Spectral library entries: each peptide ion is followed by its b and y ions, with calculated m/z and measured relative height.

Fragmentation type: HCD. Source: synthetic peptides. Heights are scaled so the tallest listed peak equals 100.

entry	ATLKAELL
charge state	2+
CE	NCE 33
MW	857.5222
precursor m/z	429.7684
# ProductMz;Intensity;ion
132.102;100;y1
173.092;29;b2
245.186;19;y2
286.176;3;b3
307.679;1;b6++
414.271;24;b4
445.266;2;y4
485.308;23;b5
573.361;24;y5
614.351;74;b6
686.445;23;y6
727.435;17;b7
787.492;3;y7

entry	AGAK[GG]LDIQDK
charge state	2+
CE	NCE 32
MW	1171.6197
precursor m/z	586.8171
# ProductMz;Intensity;ion
129.066;13;b2
147.113;14;y1
200.103;5;b3
262.140;31;y2
390.198;21;y3
442.241;22;b4
487.269;31;y7++
503.282;31;y4
522.788;28;y8++
551.299;16;y9++
555.325;13;b5
618.309;56;y5
670.352;10;b6
731.393;100;y6
783.436;11;b7
911.495;5;b8
973.531;19;y7
1044.568;6;y8
1101.590;4;y9

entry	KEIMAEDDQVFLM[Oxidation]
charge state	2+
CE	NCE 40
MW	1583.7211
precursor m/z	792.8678
# ProductMz;Intensity;ion
166.053;100;y1
258.145;7;b2
279.137;46;y2
371.229;10;b3
426.206;4;y3
466.705;1;b8++
502.269;8;b4
573.307;8;b5
702.349;7;b6
817.376;7;b7
932.403;8;b8
1060.462;12;b9
1159.530;5;b10

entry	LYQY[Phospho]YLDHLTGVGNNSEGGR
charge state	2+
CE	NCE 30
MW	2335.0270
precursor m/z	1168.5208
# ProductMz;Intensity;ion
175.119;7;y1
289.162;34;y3
405.213;22;b3
505.237;9;y5
619.279;9;y6
648.243;31;b4
733.322;7;y7
790.344;85;y8
811.306;7;b5
844.903;8;y16++
889.412;8;y9
924.390;10;b6
946.434;82;y10
966.418;19;y17++
1030.447;11;y18++
1039.417;9;b7
1047.481;100;y11
1111.979;24;y19++
1160.565;64;y12
1176.476;48;b8
1289.560;35;b9
1297.624;69;y13
1412.651;35;y14
1525.735;20;y15
1546.698;20;b12

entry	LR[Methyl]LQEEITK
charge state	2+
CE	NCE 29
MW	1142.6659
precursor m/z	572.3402
# ProductMz;Intensity;ion
147.113;38;y1
248.160;76;y2
284.208;2;b2
327.700;4;b5++
361.245;18;y3
392.222;15;b6++
448.764;4;b7++
490.287;17;y4
499.287;25;b8++
525.351;5;b4
619.330;2;y5
654.393;25;b5
747.388;1;y6
783.436;100;b6
860.472;10;y7
896.520;99;b7
997.568;55;b8

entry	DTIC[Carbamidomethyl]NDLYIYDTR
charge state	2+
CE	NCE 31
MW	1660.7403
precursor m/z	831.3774
# ProductMz;Intensity;ion
175.119;10;y1
217.082;30;b2
276.167;98;y2
330.166;12;b3
391.194;28;y3
490.197;7;b4
554.257;69;y4
604.240;1;b5
666.798;6;y10++
667.341;64;y5
719.266;10;b6
723.340;2;y11++
830.404;100;y6
832.351;2;b7
943.488;51;y7
995.414;6;b8
1058.515;43;y8
1172.558;79;y9
1332.589;87;y10
1445.673;7;y11

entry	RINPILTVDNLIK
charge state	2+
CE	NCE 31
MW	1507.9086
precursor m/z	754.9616
# ProductMz;Intensity;ion
147.113;71;y1
260.197;65;y2
270.192;1;b2
354.232;4;b6++
373.281;13;y3
384.235;16;b3
404.756;16;b7++
454.290;9;b8++
487.324;51;y4
511.803;15;b9++
568.825;35;b10++
594.372;30;b5
602.351;13;y5
625.367;82;b11++
681.909;2;b12++
701.419;5;y6
707.456;62;b6
802.467;13;y7
808.504;36;b7
907.572;28;b8
915.551;7;y8
1022.599;87;b9
1125.688;7;y10
1136.642;100;b10
1239.731;1;y11
1249.726;89;b11
1352.815;2;y12
1362.810;47;b12

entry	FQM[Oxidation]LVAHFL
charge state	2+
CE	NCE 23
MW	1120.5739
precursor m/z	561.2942
# ProductMz;Intensity;ion
276.134;62;b2
279.170;17;y2
416.229;13;y3
422.213;21;b7++
423.170;22;b3
423.731;5;y7++
487.266;26;y4
487.760;20;y8++
495.747;19;b8++
536.254;12;b4
586.335;27;y5
635.322;10;b5
699.419;27;y6
706.359;7;b6
843.418;12;b7
846.454;100;y7

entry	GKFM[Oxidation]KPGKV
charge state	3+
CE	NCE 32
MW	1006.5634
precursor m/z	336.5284
# ProductMz;Intensity;ion
118.086;18;y1
186.124;100;b2
200.631;15;y4++
246.181;35;y2
303.203;33;y3
333.192;26;b3
338.197;4;y6++
353.191;4;b6++
400.255;91;y4
411.731;10;y7++
480.228;5;b4
528.350;29;y5
608.323;3;b5
675.386;7;y6

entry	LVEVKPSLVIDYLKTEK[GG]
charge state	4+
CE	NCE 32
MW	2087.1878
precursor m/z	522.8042
# ProductMz;Intensity;ion
213.160;94;b2
261.156;29;y1
310.174;2;y4++
342.202;16;b3
366.716;2;y5++
377.229;5;b7++
390.198;7;y2
433.771;3;b8++
441.271;8;b4
448.248;9;y6++
483.305;3;b9++
491.246;20;y3
505.761;9;y7++
569.366;2;b5
583.005;6;y14+++
597.361;3;b11++
611.838;3;y9++
619.341;53;y4
659.042;8;y16+++
732.425;55;y5
735.434;67;b13++
753.451;100;b7
760.422;6;y12++
824.469;5;y13++
866.535;29;b8
895.488;33;y6
965.603;16;b9
1010.515;75;y7
1123.599;26;y8
1193.714;5;b11
1222.668;3;y9

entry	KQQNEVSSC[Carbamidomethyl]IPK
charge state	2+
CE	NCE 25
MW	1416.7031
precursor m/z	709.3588
# ProductMz;Intensity;ion
244.166;100;y2
645.311;33;y11++
691.344;17;y6
1161.557;17;y10
1174.552;50;b10

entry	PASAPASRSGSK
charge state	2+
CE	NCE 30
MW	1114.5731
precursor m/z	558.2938
# ProductMz;Intensity;ion
147.113;4;y1
169.097;28;b2
256.129;20;b3
327.166;18;b4
395.214;14;y8++
474.249;16;y10++
509.767;9;y11++
692.369;7;y7
789.421;100;y8
860.458;15;y9
947.490;51;y10
1018.528;18;y11